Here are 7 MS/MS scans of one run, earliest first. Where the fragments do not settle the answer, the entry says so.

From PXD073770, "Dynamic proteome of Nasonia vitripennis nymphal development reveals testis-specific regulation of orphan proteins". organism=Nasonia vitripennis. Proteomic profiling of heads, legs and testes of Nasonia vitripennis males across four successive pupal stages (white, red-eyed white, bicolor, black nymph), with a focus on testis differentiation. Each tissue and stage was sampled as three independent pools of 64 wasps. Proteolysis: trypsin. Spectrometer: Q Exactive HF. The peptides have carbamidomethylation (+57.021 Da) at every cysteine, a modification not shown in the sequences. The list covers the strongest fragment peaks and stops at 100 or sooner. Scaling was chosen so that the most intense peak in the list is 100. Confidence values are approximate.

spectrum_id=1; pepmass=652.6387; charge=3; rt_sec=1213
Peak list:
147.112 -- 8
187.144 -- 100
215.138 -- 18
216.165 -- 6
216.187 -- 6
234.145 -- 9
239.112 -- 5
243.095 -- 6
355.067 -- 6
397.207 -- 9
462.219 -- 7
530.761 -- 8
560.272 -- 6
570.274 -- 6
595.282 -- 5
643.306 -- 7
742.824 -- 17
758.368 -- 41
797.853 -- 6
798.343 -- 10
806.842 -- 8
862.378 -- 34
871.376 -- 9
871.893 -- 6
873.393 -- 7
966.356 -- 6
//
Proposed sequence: TLQQACDKHDPTYYSK isolated at M+1 98%
Identified fragments:
187.144	a2
758.368	y6
862.378	y14-NH3²⁺
215.138	b2
742.824	y12²⁺
798.343	y13-NH3²⁺
397.207	y3
234.145	y2
147.112	y1
873.393	y7
643.306	y5-H2O
560.272	y4
797.853	y13-H2O²⁺

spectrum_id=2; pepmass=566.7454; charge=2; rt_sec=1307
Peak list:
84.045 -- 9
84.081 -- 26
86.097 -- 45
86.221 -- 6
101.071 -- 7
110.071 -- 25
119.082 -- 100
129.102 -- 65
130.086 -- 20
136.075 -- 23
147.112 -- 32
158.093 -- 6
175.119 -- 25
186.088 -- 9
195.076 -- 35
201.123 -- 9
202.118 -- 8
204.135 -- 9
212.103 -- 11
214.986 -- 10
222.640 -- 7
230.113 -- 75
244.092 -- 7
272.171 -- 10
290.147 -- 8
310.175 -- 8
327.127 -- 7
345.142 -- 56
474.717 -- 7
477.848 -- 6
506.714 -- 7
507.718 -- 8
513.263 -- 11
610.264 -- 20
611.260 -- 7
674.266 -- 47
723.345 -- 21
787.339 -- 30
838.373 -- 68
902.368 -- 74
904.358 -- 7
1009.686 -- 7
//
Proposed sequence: TQDLGCM[Oxidation]YK isolated at M+1 99%
Identified fragments:
230.113	b2
902.368	y7
838.373	y7-CH4SO
129.102	y1-H2O
345.142	b3
674.266	y5
86.097	immonium L/I
147.112	y1
787.339	y6
84.081	immonium K-NH3
136.075	immonium Y
723.345	y6-CH4SO
610.264	y5-CH4SO
130.086	y1-NH3
212.103	b2-H2O
84.045	immonium Q-NH3
202.118	a2
310.175	y2
506.714	y8-H2O²⁺
244.092	internal QD
327.127	b3-H2O
101.071	immonium Q

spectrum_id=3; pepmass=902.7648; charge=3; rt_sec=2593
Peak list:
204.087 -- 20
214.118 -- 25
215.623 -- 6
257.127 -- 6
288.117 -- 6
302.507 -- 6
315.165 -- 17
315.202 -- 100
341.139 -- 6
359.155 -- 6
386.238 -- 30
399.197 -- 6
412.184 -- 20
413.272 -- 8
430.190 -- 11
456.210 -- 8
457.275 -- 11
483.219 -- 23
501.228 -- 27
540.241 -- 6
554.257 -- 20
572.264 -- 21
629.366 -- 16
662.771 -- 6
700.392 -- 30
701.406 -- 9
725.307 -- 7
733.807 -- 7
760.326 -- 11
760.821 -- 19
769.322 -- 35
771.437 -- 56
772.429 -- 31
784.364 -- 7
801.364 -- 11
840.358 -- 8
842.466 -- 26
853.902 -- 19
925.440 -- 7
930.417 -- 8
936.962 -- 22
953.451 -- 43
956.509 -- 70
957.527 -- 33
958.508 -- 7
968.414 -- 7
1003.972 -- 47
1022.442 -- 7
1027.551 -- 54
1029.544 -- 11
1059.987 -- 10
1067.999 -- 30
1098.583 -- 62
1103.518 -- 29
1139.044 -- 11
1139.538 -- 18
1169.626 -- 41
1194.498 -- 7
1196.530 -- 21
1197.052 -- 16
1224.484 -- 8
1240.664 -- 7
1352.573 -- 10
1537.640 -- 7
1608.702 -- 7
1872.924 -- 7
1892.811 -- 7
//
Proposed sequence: AAATDAAQTGAAGDASNAAAANAAATAAAPAK, carrying a sodium ion in place of a proton (+21.982 Da) at an undetermined site 90%
Identified fragments:
315.202	y3
956.509	y11
1098.583	y13
771.437	y9
1027.551	y12
1003.972	y24²⁺
953.451	y23²⁺
1169.626	y14
700.392	y8
1067.999	y25²⁺
386.238	y4
1103.518	y26²⁺
501.228	b6
842.466	y10
214.118	b3
483.219	b6-H2O
572.264	b7
412.184	b5-H2O
554.257	b7-H2O
853.902	y20²⁺
1139.538	y27²⁺+i
315.165	b4
629.366	y7
430.190	b5
1139.044	y27²⁺
457.275	y5
801.364	b9
1352.573	b16
1194.498	b14
1608.702	b19
1537.640	b18
1240.664	y15
359.155	internal AATD
288.117	internal ATD

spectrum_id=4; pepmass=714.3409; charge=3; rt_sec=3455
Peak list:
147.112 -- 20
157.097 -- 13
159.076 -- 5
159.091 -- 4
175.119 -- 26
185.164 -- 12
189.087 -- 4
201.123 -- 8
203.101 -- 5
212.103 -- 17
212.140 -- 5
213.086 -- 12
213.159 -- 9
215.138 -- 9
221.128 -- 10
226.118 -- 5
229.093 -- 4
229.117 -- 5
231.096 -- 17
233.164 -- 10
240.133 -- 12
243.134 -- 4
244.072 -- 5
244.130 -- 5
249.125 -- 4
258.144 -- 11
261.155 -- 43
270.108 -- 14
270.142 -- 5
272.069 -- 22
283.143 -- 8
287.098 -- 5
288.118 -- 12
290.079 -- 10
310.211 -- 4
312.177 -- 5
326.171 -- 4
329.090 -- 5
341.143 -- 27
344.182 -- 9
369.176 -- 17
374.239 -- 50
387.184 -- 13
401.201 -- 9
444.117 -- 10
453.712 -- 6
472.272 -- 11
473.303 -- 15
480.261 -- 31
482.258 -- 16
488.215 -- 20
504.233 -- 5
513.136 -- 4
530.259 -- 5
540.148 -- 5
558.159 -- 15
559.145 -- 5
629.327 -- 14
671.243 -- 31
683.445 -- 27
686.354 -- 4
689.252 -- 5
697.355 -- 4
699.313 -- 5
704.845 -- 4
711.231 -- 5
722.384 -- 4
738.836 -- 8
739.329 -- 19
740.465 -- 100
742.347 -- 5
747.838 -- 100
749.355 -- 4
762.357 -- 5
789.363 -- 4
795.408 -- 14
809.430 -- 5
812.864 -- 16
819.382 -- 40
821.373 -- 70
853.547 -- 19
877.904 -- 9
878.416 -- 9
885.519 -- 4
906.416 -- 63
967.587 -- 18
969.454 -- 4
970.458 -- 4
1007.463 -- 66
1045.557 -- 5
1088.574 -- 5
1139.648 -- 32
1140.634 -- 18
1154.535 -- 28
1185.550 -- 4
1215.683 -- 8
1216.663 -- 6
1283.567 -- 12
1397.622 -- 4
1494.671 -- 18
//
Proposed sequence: VGTEIFPNEFTSGN[Ammonia-loss]GQPAHR 55%; VGTEIFPNEFTSGNGQ[Ammonia-loss]PAHR 20%
Localization is not certain.
Identified fragments under the best match:
747.838	y14²⁺
821.373	y15²⁺
1007.463	y10
906.416	y9
819.382	y8
480.261	y4
1154.535	y11
341.143	internal PNE
175.119	y1
488.215	internal FPNE
739.329	y14-NH3²⁺
1494.671	y14
369.176	b4-H2O
231.096	internal TE
212.103	internal PN
482.258	b5-H2O
812.864	y15-NH3²⁺
629.327	b6-H2O
270.108	internal GTE-H2O
387.184	b4
157.097	b2
213.086	internal TE-H2O
288.118	internal GTE
1283.567	y12
240.133	b3-H2O
258.144	b3
877.904	y16²⁺
401.201	internal GTEI
344.182	internal TEI
215.138	internal EI-CO
738.836	y14-H2O²⁺
453.712	y9²⁺
159.076	internal GT
504.233	y10²⁺
699.313	y13²⁺
226.118	internal QP
203.101	internal TE-CO
762.357	y7
312.177	y2
1397.622	y13
243.134	internal EI
970.458	b9-NH3
969.454	b9-H2O
189.087	internal TS
326.171	internal TEI-H2O

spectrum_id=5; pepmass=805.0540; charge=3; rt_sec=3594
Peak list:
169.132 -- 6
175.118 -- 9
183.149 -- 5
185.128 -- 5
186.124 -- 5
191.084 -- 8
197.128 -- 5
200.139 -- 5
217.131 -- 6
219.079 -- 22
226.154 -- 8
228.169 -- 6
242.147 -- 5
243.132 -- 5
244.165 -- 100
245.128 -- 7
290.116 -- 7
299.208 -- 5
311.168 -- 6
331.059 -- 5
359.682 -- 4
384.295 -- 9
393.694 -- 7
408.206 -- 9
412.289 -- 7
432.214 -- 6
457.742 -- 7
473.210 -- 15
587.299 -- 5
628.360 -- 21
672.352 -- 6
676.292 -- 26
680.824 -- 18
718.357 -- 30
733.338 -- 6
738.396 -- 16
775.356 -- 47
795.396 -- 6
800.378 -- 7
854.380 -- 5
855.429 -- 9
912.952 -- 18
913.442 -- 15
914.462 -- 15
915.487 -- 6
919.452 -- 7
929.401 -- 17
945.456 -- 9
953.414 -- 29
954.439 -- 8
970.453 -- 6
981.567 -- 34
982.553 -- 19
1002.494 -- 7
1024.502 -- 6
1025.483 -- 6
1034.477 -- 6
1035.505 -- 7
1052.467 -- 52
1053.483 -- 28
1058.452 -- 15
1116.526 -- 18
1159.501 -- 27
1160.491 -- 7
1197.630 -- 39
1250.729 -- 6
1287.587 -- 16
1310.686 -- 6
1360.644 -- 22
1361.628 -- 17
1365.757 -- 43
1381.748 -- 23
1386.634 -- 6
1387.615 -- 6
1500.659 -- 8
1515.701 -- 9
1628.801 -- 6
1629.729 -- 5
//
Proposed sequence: KAESSETYGVPFNNIVEDEQR isolated at M+1 99%
Identified fragments:
775.356	y6
953.414	b9
676.292	y5
1360.644	y11
1116.526	y9
680.824	y11²⁺
175.118	y1
1002.494	y8
1034.477	b10-H2O
311.168	b3-H2O
733.338	b7
432.214	y3
200.139	b2

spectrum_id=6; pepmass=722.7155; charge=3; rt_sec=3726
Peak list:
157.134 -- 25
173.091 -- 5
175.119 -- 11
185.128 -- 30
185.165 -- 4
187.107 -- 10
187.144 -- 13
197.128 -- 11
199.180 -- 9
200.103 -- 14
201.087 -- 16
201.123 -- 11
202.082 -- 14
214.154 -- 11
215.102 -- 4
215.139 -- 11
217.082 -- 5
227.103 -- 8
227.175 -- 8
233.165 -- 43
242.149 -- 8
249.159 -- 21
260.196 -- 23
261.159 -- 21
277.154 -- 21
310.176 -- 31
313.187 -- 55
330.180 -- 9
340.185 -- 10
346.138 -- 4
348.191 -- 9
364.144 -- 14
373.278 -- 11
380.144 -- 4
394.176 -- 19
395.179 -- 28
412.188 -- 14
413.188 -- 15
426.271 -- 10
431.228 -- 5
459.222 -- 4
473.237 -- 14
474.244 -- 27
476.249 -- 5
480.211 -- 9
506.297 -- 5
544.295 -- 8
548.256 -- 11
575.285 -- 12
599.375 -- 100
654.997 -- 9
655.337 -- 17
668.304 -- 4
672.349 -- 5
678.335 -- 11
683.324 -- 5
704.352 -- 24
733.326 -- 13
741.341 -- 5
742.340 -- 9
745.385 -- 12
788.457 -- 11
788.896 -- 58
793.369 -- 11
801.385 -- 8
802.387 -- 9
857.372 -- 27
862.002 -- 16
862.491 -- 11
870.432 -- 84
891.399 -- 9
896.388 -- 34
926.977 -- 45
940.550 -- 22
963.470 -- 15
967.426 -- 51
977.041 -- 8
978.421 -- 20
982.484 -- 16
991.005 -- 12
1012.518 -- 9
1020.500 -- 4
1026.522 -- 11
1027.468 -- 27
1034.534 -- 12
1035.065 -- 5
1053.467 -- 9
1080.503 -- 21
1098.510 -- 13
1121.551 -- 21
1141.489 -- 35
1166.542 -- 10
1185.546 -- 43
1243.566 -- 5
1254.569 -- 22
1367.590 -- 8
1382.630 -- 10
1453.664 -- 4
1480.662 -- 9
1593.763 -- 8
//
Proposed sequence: LAQLYSFNRPSSSDPEILK isolated at M+1 99%
Identified fragments:
599.375	y5
870.432	y15²⁺
788.896	y14²⁺
313.187	b3
926.977	y16²⁺
185.128	b2
157.134	a2
260.196	y2
982.484	y17-NH3²⁺
187.144	y3²⁺
745.385	y13²⁺
991.005	y17²⁺
1026.522	y18²⁺
373.278	y3
340.185	internal PEI
426.271	b4
476.249	internal AQLY

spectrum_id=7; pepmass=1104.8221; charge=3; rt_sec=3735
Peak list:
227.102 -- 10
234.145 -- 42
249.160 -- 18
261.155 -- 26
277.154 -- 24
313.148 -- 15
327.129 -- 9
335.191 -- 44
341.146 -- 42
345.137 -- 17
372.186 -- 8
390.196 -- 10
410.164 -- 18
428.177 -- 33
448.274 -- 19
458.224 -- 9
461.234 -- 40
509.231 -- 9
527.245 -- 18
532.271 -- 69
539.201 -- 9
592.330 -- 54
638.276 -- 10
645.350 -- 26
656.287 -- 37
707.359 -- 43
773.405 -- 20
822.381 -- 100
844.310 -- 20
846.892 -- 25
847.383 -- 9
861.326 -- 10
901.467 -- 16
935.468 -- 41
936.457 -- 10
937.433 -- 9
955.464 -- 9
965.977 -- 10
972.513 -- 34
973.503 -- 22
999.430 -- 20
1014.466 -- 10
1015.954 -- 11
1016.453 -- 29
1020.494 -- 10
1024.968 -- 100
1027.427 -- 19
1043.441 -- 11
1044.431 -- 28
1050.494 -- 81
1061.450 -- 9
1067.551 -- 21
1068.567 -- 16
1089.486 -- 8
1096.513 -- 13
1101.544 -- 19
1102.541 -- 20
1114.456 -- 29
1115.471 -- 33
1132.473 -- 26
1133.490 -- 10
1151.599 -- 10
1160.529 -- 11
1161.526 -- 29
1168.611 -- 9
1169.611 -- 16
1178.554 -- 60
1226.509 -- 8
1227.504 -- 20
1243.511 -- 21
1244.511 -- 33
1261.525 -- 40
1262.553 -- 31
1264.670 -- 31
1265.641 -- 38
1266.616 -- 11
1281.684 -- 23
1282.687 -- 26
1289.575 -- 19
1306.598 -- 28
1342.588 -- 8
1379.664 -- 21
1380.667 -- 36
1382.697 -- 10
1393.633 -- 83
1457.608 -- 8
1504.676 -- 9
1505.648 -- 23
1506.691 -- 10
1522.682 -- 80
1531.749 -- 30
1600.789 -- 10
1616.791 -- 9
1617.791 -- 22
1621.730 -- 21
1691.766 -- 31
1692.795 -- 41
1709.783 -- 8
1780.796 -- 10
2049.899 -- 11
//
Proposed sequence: NTELENCSLAEPENSVESQQDIDDGSLTSK isolated at M+3 95%
Identified fragments:
822.381	y8
1024.968	y19²⁺
1393.633	y13
1050.494	y10
1522.682	y14
1178.554	y11
592.330	y6
335.191	y3
707.359	y7
341.146	internal PEN
234.145	y2
935.468	y9
1261.525	b11
656.287	internal PENSVE
1115.471	b10-NH3
1244.511	b11-NH3
428.177	internal PENS
1691.766	y16-NH3
1161.526	y11-NH3
1016.453	y19-NH3²⁺
1044.431	b9-NH3
1306.598	y12
1132.473	b10
1505.648	y14-NH3
1243.511	b11-H2O
1621.730	y15
844.310	b7-NH3
448.274	y4
1289.575	y12-NH3
527.245	internal PENSV
345.137	b3
1043.441	b9-H2O
1160.529	y11-H2O
1015.954	y19-H2O²⁺
227.102	internal EP
861.326	b7
1504.676	y14-H2O
1061.450	b9
458.224	b4
327.129	b3-H2O
1089.486	y20²⁺